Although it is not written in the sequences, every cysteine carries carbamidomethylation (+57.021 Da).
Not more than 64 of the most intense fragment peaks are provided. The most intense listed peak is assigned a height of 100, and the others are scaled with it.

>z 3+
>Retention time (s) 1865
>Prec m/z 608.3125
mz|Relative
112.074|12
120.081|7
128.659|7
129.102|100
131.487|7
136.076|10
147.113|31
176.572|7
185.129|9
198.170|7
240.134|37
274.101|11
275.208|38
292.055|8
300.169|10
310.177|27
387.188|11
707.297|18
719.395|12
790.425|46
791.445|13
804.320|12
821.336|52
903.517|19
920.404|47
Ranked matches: {"KEYGNDNVIASDIEKK": "90%"}
Modified residues: none
Chemical formula: C78H127N21O29
Matched intensity: 81%
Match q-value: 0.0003
Protein match: Threonine dehydrogenase (kbl, S6A928)
Residues: 25-40
Order not shown by the fragments: K1-D6, S11-E14
Peak assignments: 129.102: y1-18; 136.076: immonium Y; 147.113: y1; 185.129: internal-IA; 240.134: b2-18; 274.101: internal-ASD; 275.208: y2; 387.188: internal-IASD; 707.297: b6; 719.395: y6; 790.425: y7; 804.320: b7-17; 821.336: b7; 903.517: y8; 920.404: b8

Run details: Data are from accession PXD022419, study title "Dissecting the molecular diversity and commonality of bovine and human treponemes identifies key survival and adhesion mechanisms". Sample conditions: organism: Treponema pedis; material: cell pellet. The proteins had been digested by trypsin. What were the spectra measured on? Q Exactive.